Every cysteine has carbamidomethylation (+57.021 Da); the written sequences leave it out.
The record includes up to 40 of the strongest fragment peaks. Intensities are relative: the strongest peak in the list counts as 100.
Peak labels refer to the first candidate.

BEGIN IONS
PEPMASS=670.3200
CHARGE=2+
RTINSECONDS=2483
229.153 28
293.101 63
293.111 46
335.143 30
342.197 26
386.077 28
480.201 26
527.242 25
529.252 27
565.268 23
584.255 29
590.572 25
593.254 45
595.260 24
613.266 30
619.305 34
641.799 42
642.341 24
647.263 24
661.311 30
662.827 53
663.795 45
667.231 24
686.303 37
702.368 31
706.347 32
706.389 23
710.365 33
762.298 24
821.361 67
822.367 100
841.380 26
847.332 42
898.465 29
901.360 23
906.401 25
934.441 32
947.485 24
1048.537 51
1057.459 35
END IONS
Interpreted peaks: 593.25 (y5), 706.35 (y6), 821.36 (y7), 934.44 (y8), 293.11 (b2), 529.25 (y5-CH4SO), 642.34 (y6-CH4SO), 661.31 (precursor-H2O 2+)
Putative IDs: {"YELIDIPM[Oxidation]DSK": "confident, 99%"}
PTMs: oxidation on M8
Molecular formula: C59H94N12O21S
Calculated monoisotopic mass: 1338.6377 Da
Precursor mass error: -9.2 ppm
Intensity explained: 22%
Bond coverage: 5 of 10
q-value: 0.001
Precursor neutral mass: 1338.625 Da
Residues whose order the peaks leave open: Y1-E2, P7-K11

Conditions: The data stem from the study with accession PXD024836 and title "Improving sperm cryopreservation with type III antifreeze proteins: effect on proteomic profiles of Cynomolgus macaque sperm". The sample: organism: Macaca fascicularis; material: sperm. Digest: trypsin. Measurements were performed with timsTOF Pro as the instrument.